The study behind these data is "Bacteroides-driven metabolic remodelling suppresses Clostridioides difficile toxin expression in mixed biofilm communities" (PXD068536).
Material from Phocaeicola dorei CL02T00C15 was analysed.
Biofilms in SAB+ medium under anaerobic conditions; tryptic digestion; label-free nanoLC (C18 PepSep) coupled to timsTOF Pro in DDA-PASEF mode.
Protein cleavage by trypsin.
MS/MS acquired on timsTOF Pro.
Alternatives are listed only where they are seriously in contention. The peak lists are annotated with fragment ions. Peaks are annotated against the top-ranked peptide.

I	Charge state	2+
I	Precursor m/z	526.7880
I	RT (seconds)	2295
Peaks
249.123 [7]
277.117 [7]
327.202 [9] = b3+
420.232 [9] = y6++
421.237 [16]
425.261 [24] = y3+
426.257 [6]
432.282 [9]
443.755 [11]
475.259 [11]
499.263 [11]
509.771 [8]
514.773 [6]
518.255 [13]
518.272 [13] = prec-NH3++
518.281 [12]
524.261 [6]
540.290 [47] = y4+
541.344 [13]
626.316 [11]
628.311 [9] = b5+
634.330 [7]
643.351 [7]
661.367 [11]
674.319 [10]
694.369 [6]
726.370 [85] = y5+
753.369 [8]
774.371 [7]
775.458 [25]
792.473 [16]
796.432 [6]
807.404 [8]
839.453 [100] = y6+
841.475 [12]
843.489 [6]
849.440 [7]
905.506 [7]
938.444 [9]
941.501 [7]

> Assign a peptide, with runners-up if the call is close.
NVIWDLHR
Assignment confidence: 98%
Lower-ranked matches: none

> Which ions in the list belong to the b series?
b3 and b5.

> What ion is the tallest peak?
Peak m/z 839.453 -> y6+: the last 6 residues (IWDLHR), charge 1+.